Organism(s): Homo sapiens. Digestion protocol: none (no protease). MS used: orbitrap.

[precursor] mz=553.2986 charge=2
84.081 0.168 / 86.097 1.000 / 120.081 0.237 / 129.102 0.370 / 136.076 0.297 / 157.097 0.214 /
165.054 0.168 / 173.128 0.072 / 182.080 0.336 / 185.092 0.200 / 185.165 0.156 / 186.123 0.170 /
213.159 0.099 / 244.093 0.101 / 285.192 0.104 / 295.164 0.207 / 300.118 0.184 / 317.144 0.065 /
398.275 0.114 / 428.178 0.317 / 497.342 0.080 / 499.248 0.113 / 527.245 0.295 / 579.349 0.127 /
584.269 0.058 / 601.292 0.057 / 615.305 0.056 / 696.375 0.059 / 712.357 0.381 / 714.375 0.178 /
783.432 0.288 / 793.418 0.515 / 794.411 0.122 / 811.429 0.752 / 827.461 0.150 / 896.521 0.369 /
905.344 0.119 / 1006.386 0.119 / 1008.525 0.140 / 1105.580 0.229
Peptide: PSDQVGKVIY (99%)
Modified residues: none
Calculated monoisotopic mass: 1104.5815 Da
Bonds covered: 9 of 9
Protein: Cystathionine beta-synthase (CBS, P35520)
Protein's organism: Homo sapiens
Measured neutral mass: 1104.583 Da
Stretches of unproven order: none
Annotation: 182.080 is y1; 295.164 is y2; 579.349 is y5; 1008.525 is y9; 185.092 is b2; 300.118 is b3; 428.178 is b4; 527.245 is b5; 584.269 is b6; 712.357 is b7; 811.429 is b8; 793.418 is b8-H2O; 794.411 is b8-NH3; 157.097 is a2; 499.248 is a5; 783.432 is a8; 1105.580 is prec; 185.165 is VI-CO internal; 186.123 is GK internal; 213.159 is VI internal; 244.093 is DQ internal; 285.192 is VGK internal; 398.275 is GKVI internal; 84.081 is K-NH3 immonium; 86.097 is L/I immonium; 136.076 is Y immonium